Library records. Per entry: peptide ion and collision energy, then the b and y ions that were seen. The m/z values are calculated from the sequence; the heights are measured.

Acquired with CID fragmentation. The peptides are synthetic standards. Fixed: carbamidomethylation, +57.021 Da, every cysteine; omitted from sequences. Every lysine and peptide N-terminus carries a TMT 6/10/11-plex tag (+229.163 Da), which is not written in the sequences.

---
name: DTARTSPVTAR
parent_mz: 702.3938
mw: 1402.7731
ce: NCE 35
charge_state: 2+
peakList:
  345.20: 5  # b1
  446.24: 1  # b2
  479.76: 1  # b7(2+)
  517.28: 2  # b3
  529.30: 1  # b8(2+)
  530.30: 100  # y10(2+)
  543.32: 3  # y5
  579.82: 3  # b9(2+)
  615.34: 7  # b10(2+)
  630.36: 4  # y6
  673.38: 11  # b4
  731.40: 6  # y7
  861.46: 1  # b6
  1059.59: 3  # y10
  1158.63: 1  # b9
  1229.67: 6  # b10

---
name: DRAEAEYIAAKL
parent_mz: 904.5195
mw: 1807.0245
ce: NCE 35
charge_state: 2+
peakList:
  345.20: 19  # b1
  489.36: 12  # y2
  501.30: 5  # b2
  518.82: 2  # y7(2+)
  532.76: 2  # b7(2+)
  554.33: 1  # y8(2+)
  560.40: 51  # y3
  572.34: 5  # b3
  589.31: 5  # b8(2+)
  624.82: 3  # b9(2+)
  631.43: 22  # y4
  654.37: 2  # y10(2+)
  660.34: 8  # b10(2+)
  701.38: 19  # b4
  732.42: 100  # y11(2+)
  744.52: 10  # y5
  772.42: 14  # b5
  838.97: 52  # b11(2+)
  907.58: 5  # y6
  1036.62: 5  # y7
  1064.52: 8  # b7
  1107.66: 22  # y8
  1177.61: 11  # b8
  1236.70: 4  # y9
  1248.64: 12  # b9
  1307.74: 13  # y10
  1319.68: 10  # b10
  1463.84: 4  # y11

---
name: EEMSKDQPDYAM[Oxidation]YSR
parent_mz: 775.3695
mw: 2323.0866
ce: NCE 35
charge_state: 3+
peakList:
  359.21: 4  # b1
  425.21: 1  # y3
  488.26: 5  # b2
  532.30: 5  # b5(2+)
  589.81: 100  # b6(2+)
  619.30: 3  # b3
  643.29: 1  # y5
  653.84: 36  # b7(2+)
  702.37: 4  # b8(2+)
  706.33: 2  # b4
  759.88: 75  # b9(2+)
  806.35: 19  # y6
  841.41: 9  # b10(2+)
  853.41: 2  # y12(2+)
  876.93: 11  # b11(2+)
  918.93: 11  # y13(2+)
  921.38: 1  # y7
  950.45: 6  # b12(2+)
  983.45: 5  # y14(2+)
  1018.43: 8  # y8
  1031.98: 2  # b13(2+)
  1075.49: 7  # b14(2+)
  1146.49: 14  # y9
  1178.61: 2  # b6
  1261.52: 1  # y10

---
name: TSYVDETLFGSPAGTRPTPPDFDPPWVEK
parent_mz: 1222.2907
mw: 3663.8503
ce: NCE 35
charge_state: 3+
peakList:
  376.28: 1  # y1
  505.32: 2  # y2
  581.31: 2  # b3
  604.39: 2  # y3
  680.38: 2  # b4
  790.47: 4  # y4
  795.41: 12  # b5
  887.52: 3  # y5
  924.45: 3  # b6
  956.49: 3  # b16(2+)
  984.57: 78  # y6
  1025.50: 3  # b7
  1034.54: 1  # y16(2+)
  1055.54: 3  # b18(2+)
  1118.58: 2  # y18(2+)
  1138.58: 4  # b8
  1162.10: 1  # y19(2+)
  1190.61: 5  # y20(2+)
  1210.10: 4  # b21(2+)
  1246.67: 4  # y8
  1264.14: 1  # y21(2+)
  1283.64: 2  # b22(2+)
  1285.65: 4  # b9
  1320.69: 2  # y22(2+)
  1341.15: 100  # b23(2+)
  1342.67: 40  # b10
  1429.70: 3  # b11
  1435.73: 4  # y24(2+)
  1555.80: 1  # y11
  1624.31: 2  # y27(2+)
  1656.85: 1  # y12
  1753.90: 1  # y13
  1755.86: 2  # b15

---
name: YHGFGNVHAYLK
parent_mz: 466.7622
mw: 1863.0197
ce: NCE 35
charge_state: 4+
peakList:
  265.65: 20  # b2(2+)
  294.16: 16  # b3(2+)
  326.72: 1  # y3(2+)
  362.23: 3  # y4(2+)
  367.69: 5  # b4(2+)
  376.28: 41  # y1
  377.56: 9  # y8(3+)
  381.20: 96  # b8(3+)
  393.23: 9  # b1
  396.21: 6  # b5(2+)
  404.88: 100  # b9(3+)
  426.58: 2  # y9(3+)
  430.76: 7  # y5(2+)
  445.59: 7  # y10(3+)
  453.23: 19  # b6(2+)
  459.23: 45  # b10(3+)
  480.30: 12  # y6(2+)
  489.36: 62  # y2
  491.27: 5  # y11(3+)
  496.92: 9  # b11(3+)
  502.76: 53  # b7(2+)
  530.29: 15  # b2
  537.32: 4  # y7(2+)
  565.83: 46  # y8(2+)
  571.29: 35  # b8(2+)
  587.31: 5  # b3
  606.81: 17  # b9(2+)
  639.36: 19  # y9(2+)
  652.42: 39  # y3
  667.87: 41  # y10(2+)
  688.34: 8  # b10(2+)
  723.46: 23  # y4
  860.52: 1  # y5
  1004.52: 3  # b7

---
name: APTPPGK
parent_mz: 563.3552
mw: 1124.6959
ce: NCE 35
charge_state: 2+
peakList:
  301.21: 75  # b1
  314.21: 30  # y4(2+)
  376.28: 4  # y1
  398.26: 3  # b2
  413.26: 2  # y6(2+)
  433.30: 10  # y2
  499.31: 30  # b3
  530.35: 15  # y3
  627.40: 80  # y4
  728.45: 6  # y5
  750.43: 2  # b6
  825.50: 100  # y6

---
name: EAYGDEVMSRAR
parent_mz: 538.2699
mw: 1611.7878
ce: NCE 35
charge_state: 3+
peakList:
  175.12: 4  # y1
  245.15: 2  # y4(2+)
  246.16: 3  # y2
  310.67: 4  # y5(2+)
  359.21: 6  # b1
  360.20: 44  # y6(2+)
  402.26: 3  # y3
  424.72: 100  # y7(2+)
  430.25: 9  # b2
  482.24: 3  # y8(2+)
  489.29: 8  # y4
  510.75: 5  # y9(2+)
  592.28: 4  # y10(2+)
  593.31: 11  # b3
  620.33: 10  # y5
  627.80: 14  # y11(2+)
  650.33: 8  # b4
  684.33: 19  # b10(2+)
  719.40: 13  # y6
  765.36: 70  # b5
  848.44: 2  # y7
  894.40: 29  # b6
  993.47: 6  # b7

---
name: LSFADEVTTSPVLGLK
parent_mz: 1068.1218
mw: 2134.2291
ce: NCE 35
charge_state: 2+
peakList:
  343.25: 8  # b1
  376.28: 20  # y1
  430.29: 11  # b2
  489.36: 8  # y2
  546.38: 40  # y3
  577.35: 14  # b3
  648.39: 15  # b4
  659.47: 28  # y4
  758.53: 3  # y5
  763.42: 100  # b5
  855.59: 75  # y6
  892.46: 60  # b6
  942.62: 39  # y7
  991.53: 57  # b7
  1043.67: 24  # y8
  1092.58: 19  # b8
  1144.71: 58  # y9
  1193.63: 14  # b9
  1243.78: 26  # y10
  1280.66: 23  # b10
  1372.82: 54  # y11
  1476.78: 13  # b12
  1487.85: 15  # y12
  1558.89: 11  # y13
  1589.86: 13  # b13
  1646.88: 5  # b14
  1705.96: 6  # y14
  1759.97: 8  # b15
  1792.99: 11  # y15